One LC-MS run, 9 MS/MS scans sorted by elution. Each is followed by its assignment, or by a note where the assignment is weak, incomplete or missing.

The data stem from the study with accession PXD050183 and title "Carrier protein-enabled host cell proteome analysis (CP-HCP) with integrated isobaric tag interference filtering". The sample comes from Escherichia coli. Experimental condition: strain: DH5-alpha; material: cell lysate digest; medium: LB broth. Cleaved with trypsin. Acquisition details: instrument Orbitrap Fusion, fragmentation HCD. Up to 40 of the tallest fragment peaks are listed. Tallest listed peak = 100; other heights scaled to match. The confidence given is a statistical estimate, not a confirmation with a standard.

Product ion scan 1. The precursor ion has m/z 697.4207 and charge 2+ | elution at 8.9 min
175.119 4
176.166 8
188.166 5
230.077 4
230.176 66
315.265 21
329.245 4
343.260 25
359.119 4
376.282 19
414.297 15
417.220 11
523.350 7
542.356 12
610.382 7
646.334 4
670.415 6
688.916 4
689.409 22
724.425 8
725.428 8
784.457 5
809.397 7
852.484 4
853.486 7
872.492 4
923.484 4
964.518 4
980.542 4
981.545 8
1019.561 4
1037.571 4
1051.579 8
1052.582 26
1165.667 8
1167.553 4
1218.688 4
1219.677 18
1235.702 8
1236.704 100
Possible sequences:
1. (+229.16)-IAQQNSFK(+229.16) | 99%
PTMs: a TMT 6/10/11-plex tag on the N-terminus and a TMT 6/10/11-plex tag on K8 | Calculated mass: 1392.8131 Da | Cleavages seen: 7 of 7 | Observed mass: 1392.827 Da
Fragment matches:
343.26: b1
315.27: a1
376.28: y1
414.30: b2
542.36: b3
724.43: y4
1051.58: y7
853.49: b6-H2O
610.38: y3
523.35: y2
670.42: b4
784.46: b5
852.48: y5
688.92: precursor-NH3++
980.54: y6

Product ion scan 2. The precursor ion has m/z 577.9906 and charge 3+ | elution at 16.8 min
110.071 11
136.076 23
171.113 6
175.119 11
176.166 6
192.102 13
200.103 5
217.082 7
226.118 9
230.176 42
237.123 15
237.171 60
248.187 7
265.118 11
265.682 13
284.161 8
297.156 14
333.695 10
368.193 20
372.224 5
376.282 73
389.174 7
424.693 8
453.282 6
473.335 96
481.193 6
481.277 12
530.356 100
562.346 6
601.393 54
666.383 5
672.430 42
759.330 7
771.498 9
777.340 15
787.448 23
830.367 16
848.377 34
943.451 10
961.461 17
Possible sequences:
1. YTDTPAGAALVAAGPK(+229.16) | 99%
PTMs: a TMT 6/10/11-plex tag on K16 | Calculated mass: 1730.9406 Da | Cleavages seen: 10 of 15 | Observed mass: 1730.950 Da
Fragment matches:
530.36: y3
473.34: y2
376.28: y1
237.17: y2++
601.39: y4
672.43: y5
848.38: b9
136.08: immonium Y
961.46: b10
830.37: b9-H2O
237.12: a2
777.34: b8
297.16: int PAGA
265.68: y3++
265.12: b2
943.45: b10-H2O
771.50: y6
226.12: int PAG
759.33: b8-H2O
217.08: int TD
481.19: b4
171.11: int VA
200.10: int AGA

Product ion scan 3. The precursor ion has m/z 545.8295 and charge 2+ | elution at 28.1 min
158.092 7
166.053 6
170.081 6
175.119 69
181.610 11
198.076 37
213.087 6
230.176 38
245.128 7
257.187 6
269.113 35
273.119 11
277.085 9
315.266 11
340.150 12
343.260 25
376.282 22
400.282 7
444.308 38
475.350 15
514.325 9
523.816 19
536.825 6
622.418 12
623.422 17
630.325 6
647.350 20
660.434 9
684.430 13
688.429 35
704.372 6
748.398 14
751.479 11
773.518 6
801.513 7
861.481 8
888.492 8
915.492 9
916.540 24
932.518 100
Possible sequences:
1. (+229.16)-LTPFIDR | 98%
PTMs: a TMT 6/10/11-plex tag on the N-terminus | Calculated mass: 1089.6385 Da | Cleavages seen: 5 of 6 | Observed mass: 1089.644 Da
Fragment matches:
175.12: y1
444.31: b2
688.43: b4
343.26: b1
916.54: b6
647.35: y5
748.40: y6
315.27: a1
273.12: y2-NH3
660.43: a4
801.51: b5
158.09: y1-NH3
773.52: a5
630.33: y5-NH3
536.83: precursor-H2O++

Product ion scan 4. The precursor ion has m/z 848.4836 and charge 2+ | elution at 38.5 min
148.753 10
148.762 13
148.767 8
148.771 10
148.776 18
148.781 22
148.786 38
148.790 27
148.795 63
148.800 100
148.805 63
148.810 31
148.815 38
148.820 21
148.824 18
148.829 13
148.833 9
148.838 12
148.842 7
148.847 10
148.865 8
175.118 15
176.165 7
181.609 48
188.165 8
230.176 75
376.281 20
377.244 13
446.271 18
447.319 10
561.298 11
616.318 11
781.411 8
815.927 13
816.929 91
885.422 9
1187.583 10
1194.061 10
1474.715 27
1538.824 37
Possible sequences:
1. (+229.16)-FGPGNAFVTEAK(+229.16) | 35%
Observed mass: 1694.953 Da
Fragment matches:
376.28: y1
377.24: b1
447.32: y2

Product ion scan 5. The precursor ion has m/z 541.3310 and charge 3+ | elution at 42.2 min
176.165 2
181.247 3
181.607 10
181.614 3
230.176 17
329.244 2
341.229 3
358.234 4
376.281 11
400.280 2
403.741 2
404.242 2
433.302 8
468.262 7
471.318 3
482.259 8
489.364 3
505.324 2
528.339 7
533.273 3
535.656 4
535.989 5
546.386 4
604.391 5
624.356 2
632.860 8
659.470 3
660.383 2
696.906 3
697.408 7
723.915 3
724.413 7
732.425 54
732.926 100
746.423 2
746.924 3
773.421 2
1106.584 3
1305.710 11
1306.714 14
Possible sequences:
1. (+229.16)-QLNQVEILGK(+229.16) plus a sodium ion in place of a proton (+21.982 Da), site not determined | 40%
Observed mass: 1620.971 Da
Fragment matches:
376.28: y1
433.30: y2
535.99: precursor-NH3+++ iso1
535.66: precursor-NH3+++
358.23: b1
546.39: y3
659.47: y4
471.32: b2

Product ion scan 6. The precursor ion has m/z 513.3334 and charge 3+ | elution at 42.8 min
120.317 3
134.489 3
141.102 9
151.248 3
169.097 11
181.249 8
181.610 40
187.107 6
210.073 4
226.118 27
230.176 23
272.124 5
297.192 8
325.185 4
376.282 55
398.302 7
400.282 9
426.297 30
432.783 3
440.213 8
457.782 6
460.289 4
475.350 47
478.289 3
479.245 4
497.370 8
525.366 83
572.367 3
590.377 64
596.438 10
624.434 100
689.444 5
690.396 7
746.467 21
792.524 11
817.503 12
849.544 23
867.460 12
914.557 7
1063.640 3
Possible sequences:
1. (+229.16)-PVVVPAGVDVK(+229.16) | 99%
PTMs: a TMT 6/10/11-plex tag on the N-terminus and a TMT 6/10/11-plex tag on K11 | Calculated mass: 1536.9645 Da | Cleavages seen: 9 of 10 | Observed mass: 1536.978 Da
Fragment matches:
624.43: b4
525.37: b3
590.38: y3
376.28: y1
475.35: y2
426.30: b2
226.12: int PAG
849.54: b7
746.47: y5
817.50: y6
169.10: int PA
792.52: b6
596.44: a4
141.10: int PA-CO
497.37: a3
914.56: y7
398.30: a2
457.78: y7++
689.44: y4
272.12: int GVD
572.37: y3-H2O
1063.64: b9

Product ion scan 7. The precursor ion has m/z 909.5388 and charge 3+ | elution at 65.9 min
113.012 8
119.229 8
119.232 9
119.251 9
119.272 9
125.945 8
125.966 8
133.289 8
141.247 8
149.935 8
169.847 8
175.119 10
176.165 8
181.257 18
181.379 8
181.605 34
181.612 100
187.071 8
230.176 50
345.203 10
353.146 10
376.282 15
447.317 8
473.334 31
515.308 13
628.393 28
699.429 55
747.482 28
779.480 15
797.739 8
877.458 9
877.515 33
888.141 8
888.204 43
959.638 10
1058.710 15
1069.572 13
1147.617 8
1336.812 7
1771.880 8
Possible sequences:
1. (+229.16)-GVELAPGESVPM(+15.99)VGVVEK(+229.16)PK(+229.16) selected as M+1 | 90%
PTMs: a TMT 6/10/11-plex tag on the N-terminus, oxidation on M12, a TMT 6/10/11-plex tag on K18 and a TMT 6/10/11-plex tag on K20 | Calculated mass: 2724.5704 Da | Cleavages seen: 9 of 19 | Observed mass: 2725.595 Da (M+1 peak)
Fragment matches:
699.43: b5
473.33: y2
628.39: b4
747.48: y10-CH4SO++
779.48: y10++
1058.71: y5
376.28: y1
1069.57: b9
515.31: b3
959.64: y4

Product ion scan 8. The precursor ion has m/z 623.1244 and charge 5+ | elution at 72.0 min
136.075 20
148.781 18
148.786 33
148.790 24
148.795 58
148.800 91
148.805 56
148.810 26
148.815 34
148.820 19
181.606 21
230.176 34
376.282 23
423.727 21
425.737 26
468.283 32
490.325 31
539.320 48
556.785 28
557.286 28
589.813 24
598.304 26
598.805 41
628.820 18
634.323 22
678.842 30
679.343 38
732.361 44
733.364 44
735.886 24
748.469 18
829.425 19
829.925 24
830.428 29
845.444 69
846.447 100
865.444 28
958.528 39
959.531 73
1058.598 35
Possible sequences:
1. (+229.16)-THAPVDFDTAVASTITSHDAGYINK(+229.16) and a sodium ion in place of a proton (+21.982 Da), position not fixed by the fragments | 40%
Observed mass: 3110.586 Da
Fragment matches:
539.32: b3
679.34: y10++ iso1
468.28: b2
490.33: y2
678.84: y10++
830.43: y13++ iso2
557.29: b8++ iso1
556.79: b8++
425.74: b6++
598.30: b9-H2O++
829.93: y13++ iso1
376.28: y1
136.08: immonium Y
829.43: y13++

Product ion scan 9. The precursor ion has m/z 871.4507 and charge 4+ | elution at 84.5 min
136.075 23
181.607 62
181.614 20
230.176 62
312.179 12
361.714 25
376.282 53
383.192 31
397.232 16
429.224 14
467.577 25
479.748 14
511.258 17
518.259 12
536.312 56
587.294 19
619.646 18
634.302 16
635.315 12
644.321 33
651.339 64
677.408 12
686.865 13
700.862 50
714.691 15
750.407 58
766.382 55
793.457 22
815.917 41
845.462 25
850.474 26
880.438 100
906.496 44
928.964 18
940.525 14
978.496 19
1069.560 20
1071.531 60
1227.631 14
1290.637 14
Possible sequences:
1. (+229.16)-RFDETGHSQIMVEPVADVTAYGVVDC(+57.02)K(+229.16) selected as M+1 | 99%
PTMs: a TMT 6/10/11-plex tag on the N-terminus, carbamidomethylation on C26 and a TMT 6/10/11-plex tag on K27 | Calculated mass: 3480.7423 Da | Cleavages seen: 14 of 26 | Observed mass: 3481.774 Da (M+1 peak)
Fragment matches:
880.44: b13++
651.34: y3
1071.53: b17++
750.41: y4
536.31: y2
766.38: b11++
376.28: y1
700.86: b10++
906.50: y6
815.92: b12++
644.32: b9++
383.19: int PVAD
467.58: b10+++
136.08: immonium Y
1069.56: y7
587.29: b13+++
978.50: b15++
619.65: b14+++
928.96: b14++
511.26: b11+++
714.69: b17+++
635.32: b9-H2O++